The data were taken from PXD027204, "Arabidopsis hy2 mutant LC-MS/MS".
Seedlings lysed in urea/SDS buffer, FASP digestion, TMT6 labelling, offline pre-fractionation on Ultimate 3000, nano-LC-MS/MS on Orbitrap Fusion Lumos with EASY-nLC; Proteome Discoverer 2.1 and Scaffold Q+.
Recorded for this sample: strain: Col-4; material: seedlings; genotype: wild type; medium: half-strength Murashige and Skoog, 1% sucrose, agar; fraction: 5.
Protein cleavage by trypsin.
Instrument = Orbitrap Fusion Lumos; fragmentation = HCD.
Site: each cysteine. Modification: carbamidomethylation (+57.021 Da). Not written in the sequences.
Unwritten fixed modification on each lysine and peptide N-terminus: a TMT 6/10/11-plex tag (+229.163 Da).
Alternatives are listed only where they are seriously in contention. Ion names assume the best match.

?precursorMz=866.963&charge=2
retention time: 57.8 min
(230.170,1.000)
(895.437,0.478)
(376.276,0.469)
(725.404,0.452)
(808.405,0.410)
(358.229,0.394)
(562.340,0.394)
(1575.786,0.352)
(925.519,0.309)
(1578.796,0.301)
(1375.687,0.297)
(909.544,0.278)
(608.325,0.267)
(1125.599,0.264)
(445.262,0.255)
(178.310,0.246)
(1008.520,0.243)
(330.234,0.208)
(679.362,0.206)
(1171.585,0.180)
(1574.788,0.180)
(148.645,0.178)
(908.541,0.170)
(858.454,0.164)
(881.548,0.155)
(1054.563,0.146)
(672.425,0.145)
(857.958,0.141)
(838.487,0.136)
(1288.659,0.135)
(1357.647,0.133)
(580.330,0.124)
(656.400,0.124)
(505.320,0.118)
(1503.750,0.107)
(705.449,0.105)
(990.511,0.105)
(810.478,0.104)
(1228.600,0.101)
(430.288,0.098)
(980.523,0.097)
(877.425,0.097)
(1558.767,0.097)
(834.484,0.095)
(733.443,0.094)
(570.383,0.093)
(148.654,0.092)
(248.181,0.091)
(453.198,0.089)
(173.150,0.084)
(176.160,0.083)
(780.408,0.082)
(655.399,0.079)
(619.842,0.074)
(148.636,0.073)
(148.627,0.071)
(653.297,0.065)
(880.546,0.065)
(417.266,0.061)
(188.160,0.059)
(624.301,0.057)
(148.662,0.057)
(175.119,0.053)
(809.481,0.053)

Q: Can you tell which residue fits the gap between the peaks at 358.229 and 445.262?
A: Observed difference: 87.033. Matching residue: serine (S). Residue mass: 87.032.

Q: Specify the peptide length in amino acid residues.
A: 11 residues long.

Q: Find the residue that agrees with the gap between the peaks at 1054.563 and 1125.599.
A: It works out to 71.036, which fits alanine (A) (residue mass 71.037).

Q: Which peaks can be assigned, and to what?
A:
y1: 376.276
y2: 505.320
y3: 562.340
y4: 725.404
y5: 838.487
y6: 925.519
y7: 1054.563
y8: 1125.599
y9: 1288.659
y10: 1375.687
b1: 358.229
b2: 445.262
b3: 608.325
b4: 679.362
b5: 808.405
b6: 895.437
b7: 1008.520
b8: 1171.585
b9: 1228.600
b10: 1357.647
b6-18: 877.425
b7-18: 990.511
a1: 330.234
a2: 417.266
a3: 580.330
a5: 780.408
a7: 980.523
prec-18^2: 857.958
prec-17^2: 858.454
tag ion: 230.170

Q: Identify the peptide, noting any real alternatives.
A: QSYAESIYGEK
Posterior probability: 0.99

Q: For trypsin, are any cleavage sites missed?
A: Zero.

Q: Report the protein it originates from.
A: GDSL esterase/lipase At5g62930 (At5g62930, Q9FM04), residues 128 to 138; number of other genes with the same peptide: 3.

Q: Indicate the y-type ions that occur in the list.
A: y1, y2, y3, y4, y5, y6, y7, y8, y9 and y10.